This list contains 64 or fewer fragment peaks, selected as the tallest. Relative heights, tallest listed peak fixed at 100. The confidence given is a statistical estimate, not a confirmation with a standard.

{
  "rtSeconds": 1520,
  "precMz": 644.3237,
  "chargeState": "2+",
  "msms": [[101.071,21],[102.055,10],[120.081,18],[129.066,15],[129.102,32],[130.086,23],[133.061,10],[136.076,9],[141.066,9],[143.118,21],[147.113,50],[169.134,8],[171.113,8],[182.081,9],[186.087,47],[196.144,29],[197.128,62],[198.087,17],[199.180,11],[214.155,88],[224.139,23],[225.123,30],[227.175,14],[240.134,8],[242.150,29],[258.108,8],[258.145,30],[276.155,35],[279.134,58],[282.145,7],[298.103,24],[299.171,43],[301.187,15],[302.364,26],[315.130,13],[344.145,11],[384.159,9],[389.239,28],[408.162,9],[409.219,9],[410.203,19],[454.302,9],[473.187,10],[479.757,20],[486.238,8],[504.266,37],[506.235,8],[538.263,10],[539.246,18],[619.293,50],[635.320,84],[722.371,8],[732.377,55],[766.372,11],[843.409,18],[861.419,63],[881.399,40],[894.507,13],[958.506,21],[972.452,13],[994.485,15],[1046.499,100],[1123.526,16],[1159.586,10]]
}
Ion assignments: 147.113 (y1 +K); 276.155 (y2 +E); 389.239 (y3 +I); 504.266 (y4 +D); 619.293 (y5 +D); 732.377 (y6 +L); 861.419 (y7 +E); 1046.499 (y9 +GQ); 1159.586 (y10 +L); 242.150 (b2 +QL); 299.171 (b3 +G); 129.102 (y1-H2O); 130.086 (y1-NH3); 258.145 (y2-H2O); 843.409 (y7-H2O); 972.452 (y8-NH3); 486.238 (y8-H2O++); 224.139 (b2-H2O); 225.123 (b2-NH3); 282.145 (b3-NH3); 409.219 (b4-H2O); 410.203 (b4-NH3); 538.263 (b5-H2O); 539.246 (b5-NH3); 766.372 (b7-H2O); 881.399 (b8-H2O); 994.485 (b9-H2O); 1123.526 (b10-H2O); 101.071 (a1); 214.155 (a2); 635.320 (precursor-H2O++); 143.118 (LG-CO internal); 171.113 (LG internal); 186.087 (GQ internal); 258.108 (QE internal); 315.130 (GQE internal); 344.145 (LDD internal); 473.187 (ELDD internal); 102.055 (imm E)
Interpretation: QLGQELDDIEK 0.99
Elemental formula: C54H90N14O22 | Theoretical neutral mass: 1286.6354 Da | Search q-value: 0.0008 | Source protein: Type 4 adapter protein IcmW (icmW, Q5ZS31) | Residues: 48-58 | Taxon: Legionella pneumophila | Order not fixed by the main ion series: none

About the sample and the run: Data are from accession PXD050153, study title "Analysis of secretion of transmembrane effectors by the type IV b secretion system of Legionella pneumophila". This sample is of Legionella pneumophila origin. Protein digestion was performed with trypsin. Setup: Q Exactive, HCD.